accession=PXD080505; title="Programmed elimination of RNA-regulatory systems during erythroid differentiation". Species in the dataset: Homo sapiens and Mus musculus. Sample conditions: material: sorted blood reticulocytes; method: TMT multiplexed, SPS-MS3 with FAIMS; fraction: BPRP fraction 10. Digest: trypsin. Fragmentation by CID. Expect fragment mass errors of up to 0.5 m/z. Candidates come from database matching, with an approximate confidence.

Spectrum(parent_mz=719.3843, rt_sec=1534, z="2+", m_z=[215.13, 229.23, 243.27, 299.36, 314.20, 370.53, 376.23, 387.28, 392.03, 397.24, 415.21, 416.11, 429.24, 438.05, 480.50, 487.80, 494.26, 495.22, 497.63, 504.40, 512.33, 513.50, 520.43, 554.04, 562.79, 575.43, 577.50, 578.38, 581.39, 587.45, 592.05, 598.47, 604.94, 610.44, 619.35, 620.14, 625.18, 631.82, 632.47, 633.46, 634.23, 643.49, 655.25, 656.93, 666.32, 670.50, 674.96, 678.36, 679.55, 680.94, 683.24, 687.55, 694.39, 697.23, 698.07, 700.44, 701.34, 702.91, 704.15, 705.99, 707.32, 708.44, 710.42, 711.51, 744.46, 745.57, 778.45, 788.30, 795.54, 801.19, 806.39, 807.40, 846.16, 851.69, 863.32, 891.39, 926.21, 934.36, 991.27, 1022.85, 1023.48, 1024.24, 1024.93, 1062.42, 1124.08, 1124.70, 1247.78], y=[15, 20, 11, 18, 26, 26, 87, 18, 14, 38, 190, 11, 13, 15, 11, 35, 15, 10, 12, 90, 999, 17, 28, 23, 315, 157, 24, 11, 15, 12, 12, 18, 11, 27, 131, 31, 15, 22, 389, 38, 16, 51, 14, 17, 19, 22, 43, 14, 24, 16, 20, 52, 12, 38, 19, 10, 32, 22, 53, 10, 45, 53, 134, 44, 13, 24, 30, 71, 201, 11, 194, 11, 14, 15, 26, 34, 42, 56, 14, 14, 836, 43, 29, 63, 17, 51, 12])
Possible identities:
1) AEITPMYGAQK(+229.16): almost certain
Monoisotopic mass: 1436.7536 Da | Precursor mass error: +0.3 ppm | Matched intensity: 75% | Taxon: Mus musculus | Neutral mass: 1436.754 Da | Stretches of unproven order: A1-E2
Fragment annotation: 376.23 is y1 | 504.40 is y2 | 575.43 is y3 | 632.47 is y4 | 795.54 is y5 | 1023.48 is y7 | 1124.70 is y8 | 562.79 is y8++ | 619.35 is y9++ | 314.20 is b3 | 415.21 is b4 | 512.33 is b5 | 643.49 is b6 | 806.39 is b7 | 863.32 is b8 | 934.36 is b9 | 1062.42 is b10 | 397.24 is b4-H2O | 788.30 is b7-H2O | 710.42 is parent-H2O++ | 416.11 is b4 isotope | 513.50 is b5 isotope | 633.46 is y4 isotope | 807.40 is b7 isotope